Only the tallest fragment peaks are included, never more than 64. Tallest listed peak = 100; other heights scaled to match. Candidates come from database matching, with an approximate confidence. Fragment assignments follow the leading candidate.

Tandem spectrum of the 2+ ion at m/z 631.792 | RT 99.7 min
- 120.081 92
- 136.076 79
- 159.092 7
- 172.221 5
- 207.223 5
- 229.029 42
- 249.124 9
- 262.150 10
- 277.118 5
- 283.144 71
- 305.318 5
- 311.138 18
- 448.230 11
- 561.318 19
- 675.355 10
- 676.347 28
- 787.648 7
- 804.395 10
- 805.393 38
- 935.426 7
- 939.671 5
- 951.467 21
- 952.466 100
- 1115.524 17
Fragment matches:
mz,ion
262.150,y2
448.230,y3
561.318,y4
676.347,y5
805.393,y6
952.466,y7
1115.524,y8
311.138,b2
935.426,y7-NH3
283.144,a2
249.124,internal FE-CO
277.118,internal FE
120.081,immonium F
136.076,immonium Y
159.092,immonium W
Plausible peptides:
1. FYFEN(deam)LWSR 99%
Modifications: deamidation on N5; Chemical formula: C62H79N13O16; Theoretical neutral mass: 1261.5768 Da; Matched intensity: 82%; From protein: Calcium/calmodulin-dependent protein kinase type II subunit alpha (CAMK2A, Q9UQM7); Location: 397-405; Species: Homo sapiens; Order not shown by the fragments: S8-R9

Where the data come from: Species sampled: Homo sapiens. Recorded for this sample: material: frontal cortex; clinical group: Alzheimer's disease. Cleavage enzyme: trypsin. The mass spectrometer used was Orbitrap Eclipse, with HCD as the fragmentation method.